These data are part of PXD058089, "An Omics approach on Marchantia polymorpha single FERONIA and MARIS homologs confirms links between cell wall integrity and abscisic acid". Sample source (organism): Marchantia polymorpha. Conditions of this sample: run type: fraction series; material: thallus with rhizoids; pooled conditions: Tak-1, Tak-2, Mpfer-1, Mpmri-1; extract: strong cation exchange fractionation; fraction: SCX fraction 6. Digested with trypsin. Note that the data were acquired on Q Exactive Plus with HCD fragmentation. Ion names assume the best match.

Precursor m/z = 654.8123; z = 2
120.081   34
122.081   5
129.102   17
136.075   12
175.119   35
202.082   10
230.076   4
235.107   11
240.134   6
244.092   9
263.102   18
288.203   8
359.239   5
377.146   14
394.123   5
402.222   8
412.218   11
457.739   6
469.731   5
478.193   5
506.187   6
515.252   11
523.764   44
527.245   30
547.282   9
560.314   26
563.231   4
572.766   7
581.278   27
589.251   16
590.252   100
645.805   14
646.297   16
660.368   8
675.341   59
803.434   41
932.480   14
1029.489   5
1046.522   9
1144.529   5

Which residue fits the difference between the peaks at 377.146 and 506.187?
gap=129.041; residue=glutamate (E); residue mass=129.043

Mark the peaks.
175.12	y1
288.20	y2
359.24	y3
560.31	y5
675.34	y6
803.43	y7
402.22	y7++
932.48	y8
1046.52	y9
523.76	y9++
581.28	y10++
263.10	b2
377.15	b3
506.19	b4
457.74	y8-H2O++
1029.49	y9-NH3
515.25	y9-NH3++
1144.53	y10-NH3
572.77	y10-NH3++
235.11	a2
478.19	a4
645.81	precursor-H2O++
646.30	precursor-NH3++
202.08	int. SN
230.08	int. DN
244.09	int. NE
120.08	F immonium

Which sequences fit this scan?
- FDNEKDSNAIR 0.99